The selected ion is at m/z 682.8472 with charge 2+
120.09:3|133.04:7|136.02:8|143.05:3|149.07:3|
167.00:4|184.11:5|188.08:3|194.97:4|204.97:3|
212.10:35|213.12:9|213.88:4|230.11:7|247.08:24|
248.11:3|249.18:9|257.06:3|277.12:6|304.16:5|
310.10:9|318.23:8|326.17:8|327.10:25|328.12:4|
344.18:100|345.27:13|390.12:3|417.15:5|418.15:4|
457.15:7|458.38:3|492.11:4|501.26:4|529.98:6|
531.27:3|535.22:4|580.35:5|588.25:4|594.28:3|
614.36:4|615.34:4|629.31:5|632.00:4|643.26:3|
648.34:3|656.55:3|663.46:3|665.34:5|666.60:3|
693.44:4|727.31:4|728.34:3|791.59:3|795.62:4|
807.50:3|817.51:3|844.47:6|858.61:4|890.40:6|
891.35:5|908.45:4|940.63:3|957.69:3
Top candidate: YLLGM(ox)VNTLPNN
Estimated probability: 99%
Modified residues: oxidation on M5 | Formula: C60H97N15O19S | Mass error: -0.5 ppm | Share of listed intensity explained: 47% | Bonds covered: 9 of 11 | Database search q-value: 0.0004 | Source protein: cellulase (Ccel_1060, B8I9G0) | Location: 284-295 | Taxon: Ruminiclostridium cellulolyticum | Order not fixed by the main ion series: Y1-L2, G4-M5
Peak labels: y3 = 344.18, y3-NH3 = 327.10, y2 = 247.08, a2 = 249.18, y3-H2O = 326.17, y4 = 457.15, y1 = 133.04, y2-NH3 = 230.11, b2 = 277.12, b8-H2O = 890.40, a6 = 665.34, b6 = 693.44, b8 = 908.45, b5 = 594.28, b3 = 390.12, b7 = 807.50

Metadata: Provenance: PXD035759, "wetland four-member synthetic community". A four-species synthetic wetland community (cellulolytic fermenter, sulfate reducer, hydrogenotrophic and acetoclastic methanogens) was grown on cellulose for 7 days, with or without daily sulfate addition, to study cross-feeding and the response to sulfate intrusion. Sample conditions: organism: Ruminiclostridium cellulolyticum + Desulfovibrio vulgaris + Methanospirillum hungatei + Methanosaeta concilii; strain: H10 + Hildenborough + JF-1 + GP6; material: cells (quad-culture cell pellet); medium: modified VM medium with 10 g/L cellulose. Enzymatic digestion was performed using trypsin. Mass spectrometer LTQ Orbitrap Elite, fragmentation HCD. Fragments were measured at unit resolution, so match them within 0.5 m/z.